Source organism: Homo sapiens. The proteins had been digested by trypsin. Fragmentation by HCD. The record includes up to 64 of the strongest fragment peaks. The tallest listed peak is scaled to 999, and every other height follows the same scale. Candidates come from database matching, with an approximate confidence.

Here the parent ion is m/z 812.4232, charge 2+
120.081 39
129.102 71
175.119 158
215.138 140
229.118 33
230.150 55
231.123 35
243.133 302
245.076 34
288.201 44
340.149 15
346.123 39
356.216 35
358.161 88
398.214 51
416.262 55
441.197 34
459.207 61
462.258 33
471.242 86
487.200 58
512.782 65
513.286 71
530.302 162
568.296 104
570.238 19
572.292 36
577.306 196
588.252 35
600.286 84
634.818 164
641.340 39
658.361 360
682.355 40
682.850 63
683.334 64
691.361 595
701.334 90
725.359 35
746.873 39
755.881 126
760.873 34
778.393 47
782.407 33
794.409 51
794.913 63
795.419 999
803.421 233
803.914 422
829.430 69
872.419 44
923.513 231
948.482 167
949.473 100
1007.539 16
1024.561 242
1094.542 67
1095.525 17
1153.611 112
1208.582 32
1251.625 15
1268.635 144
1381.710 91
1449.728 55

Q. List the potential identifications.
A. LELDETKHQNQLR
Certainty: very high

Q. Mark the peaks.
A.
175.119 y1
215.138 a2
229.118 internal-LD
230.150 internal-TK
243.133 b2
245.076 internal-DE
288.201 y2
340.149 internal-ELD-H2O
346.123 internal-DET
356.216 b3
358.161 internal-ELD
398.214 y6²⁺
416.262 y3
459.207 internal-LDET
462.258 y7²⁺
471.242 b4
487.200 internal-ELDE
512.782 y8²⁺
513.286 y8²⁺ iso1
530.302 y4
568.296 y9-H2O²⁺
572.292 a5
577.306 y9²⁺
600.286 b5
634.818 y10²⁺
641.340 y5-NH3
658.361 y5
682.355 y11-H2O²⁺
682.850 y11-NH3²⁺
691.361 y11²⁺
701.334 b6
746.873 y12-H2O²⁺
755.881 y12²⁺
778.393 y6-NH3
795.419 y6
803.421 prec-H2O²⁺
803.914 prec-NH3²⁺
829.430 b7
923.513 y7
948.482 b8-H2O
1007.539 y8-NH3
1024.561 y8
1094.542 b9
1153.611 y9
1208.582 b10
1268.635 y10
1381.710 y11
1449.728 b12

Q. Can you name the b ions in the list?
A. b2, b3, b4, b5, b6, b7, b9, b10 and b12.

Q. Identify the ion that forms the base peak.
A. m/z 795.419 is labelled y6, which refers to the last 6 residues (HQNQLR), charge 1+.